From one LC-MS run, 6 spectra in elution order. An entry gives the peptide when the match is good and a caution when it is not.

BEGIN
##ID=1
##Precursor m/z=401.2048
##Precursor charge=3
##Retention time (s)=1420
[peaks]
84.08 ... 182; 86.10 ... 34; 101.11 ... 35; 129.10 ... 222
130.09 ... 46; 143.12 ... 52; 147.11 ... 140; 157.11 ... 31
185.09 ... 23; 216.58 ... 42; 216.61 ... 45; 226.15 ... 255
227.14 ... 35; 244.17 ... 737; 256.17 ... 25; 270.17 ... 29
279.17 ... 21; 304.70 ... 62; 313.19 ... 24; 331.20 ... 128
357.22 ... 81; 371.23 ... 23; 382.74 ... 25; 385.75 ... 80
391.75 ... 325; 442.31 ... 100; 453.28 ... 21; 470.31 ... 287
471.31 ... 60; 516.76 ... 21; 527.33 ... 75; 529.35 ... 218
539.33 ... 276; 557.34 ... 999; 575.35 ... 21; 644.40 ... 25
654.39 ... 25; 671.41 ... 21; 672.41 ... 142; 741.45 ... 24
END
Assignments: none
Peptide: unassigned

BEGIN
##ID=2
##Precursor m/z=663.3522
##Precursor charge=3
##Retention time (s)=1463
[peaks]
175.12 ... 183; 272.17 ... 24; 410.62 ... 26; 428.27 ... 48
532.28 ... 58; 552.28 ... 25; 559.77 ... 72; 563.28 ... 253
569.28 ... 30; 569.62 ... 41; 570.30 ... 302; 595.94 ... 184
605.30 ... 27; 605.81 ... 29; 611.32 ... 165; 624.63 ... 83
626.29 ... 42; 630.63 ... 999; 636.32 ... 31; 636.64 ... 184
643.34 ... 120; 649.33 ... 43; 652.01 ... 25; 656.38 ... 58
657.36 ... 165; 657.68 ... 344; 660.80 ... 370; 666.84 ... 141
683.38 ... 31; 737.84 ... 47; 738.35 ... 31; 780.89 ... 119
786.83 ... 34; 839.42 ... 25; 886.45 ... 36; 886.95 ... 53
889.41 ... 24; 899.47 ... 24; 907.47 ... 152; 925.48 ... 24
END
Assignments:
175.12	y1 +R
428.27	y3 +PR
656.38	y5 +VE
925.48	y8 +PGD
532.28	b10++
666.84	b13++ +PGD
780.89	b15++ +VE
907.47	b17++ +PR
657.36	precursor-H2O+++
657.68	precursor-NH3+++
Peptide: GPRPIREAGEPGDVEPRR
Certainty: 0.60

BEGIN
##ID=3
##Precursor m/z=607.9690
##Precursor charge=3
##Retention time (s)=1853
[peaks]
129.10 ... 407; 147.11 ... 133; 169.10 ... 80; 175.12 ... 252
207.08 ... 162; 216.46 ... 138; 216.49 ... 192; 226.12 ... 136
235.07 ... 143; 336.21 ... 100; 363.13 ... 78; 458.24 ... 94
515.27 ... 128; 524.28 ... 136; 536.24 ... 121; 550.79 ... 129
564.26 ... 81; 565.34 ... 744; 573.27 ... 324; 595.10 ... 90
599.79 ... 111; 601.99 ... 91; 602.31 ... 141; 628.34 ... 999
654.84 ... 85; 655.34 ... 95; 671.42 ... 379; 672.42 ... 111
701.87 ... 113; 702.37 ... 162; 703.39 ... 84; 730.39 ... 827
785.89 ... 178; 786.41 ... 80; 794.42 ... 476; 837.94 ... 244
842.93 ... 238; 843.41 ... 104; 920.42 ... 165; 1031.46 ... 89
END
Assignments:
175.12	y1 +R
671.42	y6
336.21	y6++
628.34	y11++
701.87	y12++ +F
730.39	y13++ +G
794.42	y14++ +Q
837.94	y15++ +S
235.07	b2 +M[Oxidation]S
363.13	b3 +Q
207.08	a2
702.37	y12++ isotope
Peptide: M[Oxidation]SQGFPSERDPSALKR
Certainty: 0.90
Bond coverage: 7 of 15 | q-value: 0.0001 | Residues the ladder does not order: P6-D10, P11-K15

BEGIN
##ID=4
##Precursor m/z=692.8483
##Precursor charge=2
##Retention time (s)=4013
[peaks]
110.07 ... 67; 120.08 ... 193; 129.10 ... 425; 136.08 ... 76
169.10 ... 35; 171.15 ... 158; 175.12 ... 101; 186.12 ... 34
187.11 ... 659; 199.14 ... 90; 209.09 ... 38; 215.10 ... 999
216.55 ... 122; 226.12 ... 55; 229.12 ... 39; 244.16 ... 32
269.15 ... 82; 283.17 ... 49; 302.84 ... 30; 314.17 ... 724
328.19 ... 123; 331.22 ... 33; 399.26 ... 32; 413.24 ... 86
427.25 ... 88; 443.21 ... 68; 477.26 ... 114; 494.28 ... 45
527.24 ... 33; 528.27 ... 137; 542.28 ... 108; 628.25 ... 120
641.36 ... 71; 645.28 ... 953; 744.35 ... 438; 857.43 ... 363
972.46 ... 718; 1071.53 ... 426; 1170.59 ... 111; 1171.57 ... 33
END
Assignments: none
Peptide: unidentified

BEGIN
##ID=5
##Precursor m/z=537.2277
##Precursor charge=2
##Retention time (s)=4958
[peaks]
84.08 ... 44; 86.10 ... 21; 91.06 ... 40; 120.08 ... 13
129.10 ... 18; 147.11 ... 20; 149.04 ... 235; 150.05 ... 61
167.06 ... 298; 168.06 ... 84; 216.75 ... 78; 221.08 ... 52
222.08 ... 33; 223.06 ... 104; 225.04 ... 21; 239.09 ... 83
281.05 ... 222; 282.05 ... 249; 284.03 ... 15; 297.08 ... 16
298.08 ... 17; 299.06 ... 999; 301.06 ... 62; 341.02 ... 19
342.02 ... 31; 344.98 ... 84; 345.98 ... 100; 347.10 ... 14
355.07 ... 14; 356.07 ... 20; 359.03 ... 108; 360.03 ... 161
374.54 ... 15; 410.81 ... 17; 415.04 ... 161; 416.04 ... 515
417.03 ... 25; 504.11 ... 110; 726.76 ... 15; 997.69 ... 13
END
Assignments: none
Peptide: no confident match

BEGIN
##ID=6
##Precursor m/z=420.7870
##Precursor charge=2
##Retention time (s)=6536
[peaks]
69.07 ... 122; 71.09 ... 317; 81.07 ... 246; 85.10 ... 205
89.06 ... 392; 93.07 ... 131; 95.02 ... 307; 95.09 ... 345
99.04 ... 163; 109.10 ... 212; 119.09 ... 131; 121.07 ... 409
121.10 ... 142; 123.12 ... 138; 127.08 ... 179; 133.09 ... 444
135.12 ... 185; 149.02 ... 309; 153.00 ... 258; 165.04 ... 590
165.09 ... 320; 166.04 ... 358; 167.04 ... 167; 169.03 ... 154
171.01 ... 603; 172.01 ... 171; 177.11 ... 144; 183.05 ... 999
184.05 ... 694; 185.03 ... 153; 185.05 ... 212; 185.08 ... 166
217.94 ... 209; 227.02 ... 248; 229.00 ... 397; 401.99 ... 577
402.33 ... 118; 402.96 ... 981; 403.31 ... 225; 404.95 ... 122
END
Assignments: none
Peptide: none found

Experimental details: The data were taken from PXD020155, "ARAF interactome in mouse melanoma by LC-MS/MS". Biological source: Mus musculus. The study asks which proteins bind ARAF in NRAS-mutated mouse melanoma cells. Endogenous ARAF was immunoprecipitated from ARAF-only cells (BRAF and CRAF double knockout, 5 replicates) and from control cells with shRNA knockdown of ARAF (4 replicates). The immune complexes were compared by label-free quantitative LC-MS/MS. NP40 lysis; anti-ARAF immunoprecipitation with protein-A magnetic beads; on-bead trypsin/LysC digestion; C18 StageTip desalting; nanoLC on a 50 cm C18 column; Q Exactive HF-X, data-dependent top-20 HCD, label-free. Conditions of this sample: strain: NRAS-mutated mouse melanoma cells; material: cultured melanoma cells; medium: HAM F-12 with 10% fetal bovine serum; extract: anti-ARAF immunoprecipitation, on-bead tryptic digest. Peptides were produced with trypsin as the protease. Recorded with HCD fragmentation (instrument: Q Exactive HF-X).